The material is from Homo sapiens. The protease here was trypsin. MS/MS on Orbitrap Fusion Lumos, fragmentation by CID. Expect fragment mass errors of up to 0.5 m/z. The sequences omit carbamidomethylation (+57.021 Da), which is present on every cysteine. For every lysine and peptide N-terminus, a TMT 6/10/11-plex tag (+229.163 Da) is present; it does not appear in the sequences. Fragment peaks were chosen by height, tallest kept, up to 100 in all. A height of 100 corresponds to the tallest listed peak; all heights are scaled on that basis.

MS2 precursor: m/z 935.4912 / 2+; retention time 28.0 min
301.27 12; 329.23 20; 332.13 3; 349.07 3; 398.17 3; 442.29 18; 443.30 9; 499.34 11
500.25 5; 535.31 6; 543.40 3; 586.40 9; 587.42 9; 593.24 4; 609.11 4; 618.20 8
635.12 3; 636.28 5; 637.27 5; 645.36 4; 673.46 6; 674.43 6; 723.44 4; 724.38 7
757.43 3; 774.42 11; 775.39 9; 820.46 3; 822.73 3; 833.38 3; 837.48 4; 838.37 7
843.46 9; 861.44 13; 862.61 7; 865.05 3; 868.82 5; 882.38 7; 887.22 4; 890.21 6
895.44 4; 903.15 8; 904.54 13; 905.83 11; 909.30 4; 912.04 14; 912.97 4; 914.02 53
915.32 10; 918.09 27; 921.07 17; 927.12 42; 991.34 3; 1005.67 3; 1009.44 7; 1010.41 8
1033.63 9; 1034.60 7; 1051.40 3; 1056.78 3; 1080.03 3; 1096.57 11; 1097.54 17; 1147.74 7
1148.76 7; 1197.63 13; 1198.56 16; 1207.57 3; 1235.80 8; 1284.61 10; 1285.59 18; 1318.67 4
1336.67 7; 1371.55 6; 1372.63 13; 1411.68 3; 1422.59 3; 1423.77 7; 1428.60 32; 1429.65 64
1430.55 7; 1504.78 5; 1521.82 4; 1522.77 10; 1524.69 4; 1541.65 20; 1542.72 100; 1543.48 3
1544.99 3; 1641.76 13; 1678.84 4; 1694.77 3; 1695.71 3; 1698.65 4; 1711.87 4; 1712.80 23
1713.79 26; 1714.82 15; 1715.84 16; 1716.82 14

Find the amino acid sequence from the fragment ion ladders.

The neutral mass of the precursor (m/z 935.4912, 2+) is 1868.968 Da.

y series, reading in from the C-terminus, initial value water plus a proton (19.018):
y? 349.07: +330.05 = a gap of unknown composition
y? 535.31: +186.24 = a mass that would fit W, or A + D, or E + G, or S + V
y? 636.28: +100.97 = T
y? 723.44: +87.16 = S
y? 837.48: +114.04 = N
y? 1009.44: +171.96 = a mass that would fit A + T, or D + G
y? 1096.57: +87.13 = S
y? 1197.63: +101.06 = T
y? 1284.61: +86.98 = S
y? 1371.55: +86.94 = S
y? 1428.60: +57.05 = G
y? 1541.65: +113.05 = L/I
Last y ion to whole peptide (MH+): 328.33 = V with the terminal +229.16

b ladder (N-terminus first), start = proton (1.007):
b1 329.23: +328.22 = V with the terminal +229.16
b2 442.29: +113.06 = L/I
b3 499.34: +57.05 = G
b4 586.40: +87.06 = S
b5 673.46: +87.06 = S
b6 774.42: +100.96 = T
b7 861.44: +87.02 = S
b9 1033.63: +172.19 = a mass that would fit A + T, or D + G
b? 1422.59: +388.96 = a gap of unknown composition
b? 1521.82: +99.23 = V
b? 1695.71: +173.89 = possibly S + S
Gap from the last b ion to MH+ - H2O: 156.25 = R

Across the two ladders, b 1422.59 to the complement of y 535.31: 86.92 = S

From these steps alone: VLGSSTS{172.19}NSTSV{173.89}R. Each L may be isoleucine.

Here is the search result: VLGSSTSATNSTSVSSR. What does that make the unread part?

Gap 172.19 -> AT (172.085)
Gap 173.89 -> SS (174.064)
The whole peptide comes to 1868.964 Da, against 1868.968 measured.

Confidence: near certain
Assignments:
301.27 a1
329.23 b1
332.13 y3-NH3
349.07 y3
442.29 b2
499.34 b3
535.31 y5
586.40 b4
618.20 y6-H2O
636.28 y6
645.36 a5
673.46 b5
723.44 y7
757.43 b6-NH3
774.42 b6
833.38 a7
837.48 y8
843.46 b7-H2O
861.44 b7
862.61 b7 isotope
904.54 a8
1009.44 y10
1033.63 b9
1034.60 b9 isotope
1096.57 y11
1197.63 y12
1284.61 y13
1318.67 b12-NH3
1371.55 y14
1411.68 y15-NH3
1422.59 b13
1428.60 y15
1504.78 b14-NH3
1521.82 b14
1524.69 y16-NH3
1541.65 y16
1678.84 b16-NH3
1695.71 b16